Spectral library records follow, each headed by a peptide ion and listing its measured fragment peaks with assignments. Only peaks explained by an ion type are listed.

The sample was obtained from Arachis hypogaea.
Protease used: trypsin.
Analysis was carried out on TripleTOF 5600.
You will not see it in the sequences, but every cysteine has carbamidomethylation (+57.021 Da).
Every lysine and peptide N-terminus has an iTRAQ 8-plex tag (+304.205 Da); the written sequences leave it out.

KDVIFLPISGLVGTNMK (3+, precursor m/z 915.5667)
183.148 = 19 [internal-LP-CO]
211.145 = 20 [internal-LP]
355.197 = 23 [internal-PISG]
426.770 = 100 [b2++]
451.310 = 47 [y1]
476.316 = 27 [b3++]
582.358 = 23 [y2]
711.446 = 16 [b7++]
852.552 = 21 [b2]
854.483 = 35 [y5]
953.546 = 18 [y6]
1064.707 = 29 [b4]
1211.769 = 62 [b5]
1324.846 = 46 [b6]
1420.801 = 25 [y11]
Conf.: very strong, 99%

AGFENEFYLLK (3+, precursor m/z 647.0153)
136.077 = 76 [Y immonium]
305.213 = 18 [whole tag]
376.250 = 43 [b1]
433.272 = 38 [b2]
451.315 = 100 [y1]
552.341 = 14 [a3]
564.401 = 70 [y2]
580.340 = 21 [b3]
677.479 = 21 [y3]
709.372 = 21 [b4]
823.417 = 41 [b5]
952.470 = 13 [b6]
1099.532 = 19 [b7]
1262.590 = 10 [b8]
Conf.: very strong, 99%

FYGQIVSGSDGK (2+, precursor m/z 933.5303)
305.211 = 70 [whole tag]
424.288 = 47 [a1]
451.318 = 100 [y1]
452.273 = 74 [b1]
615.352 = 58 [b2]
767.412 = 43 [y5]
800.432 = 64 [b4]
854.456 = 83 [y6]
953.503 = 77 [y7]
1012.569 = 92 [b6]
Conf.: very strong, 99%

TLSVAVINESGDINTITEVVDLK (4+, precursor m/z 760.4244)
244.090 = 19 [internal-NE]
451.317 = 85 [y1]
519.339 = 15 [b2]
564.411 = 38 [y2]
588.362 = 44 [b3-H2O]
606.383 = 23 [b3]
661.393 = 17 [y9++]
679.417 = 49 [y3]
687.424 = 17 [b4-H2O]
705.440 = 14 [b4]
776.484 = 100 [b5]
778.486 = 53 [y4]
875.552 = 20 [b6]
988.631 = 14 [b7]
1006.594 = 14 [y6]
1107.628 = 42 [y7]
1231.700 = 20 [b9]
Conf.: very strong, 99%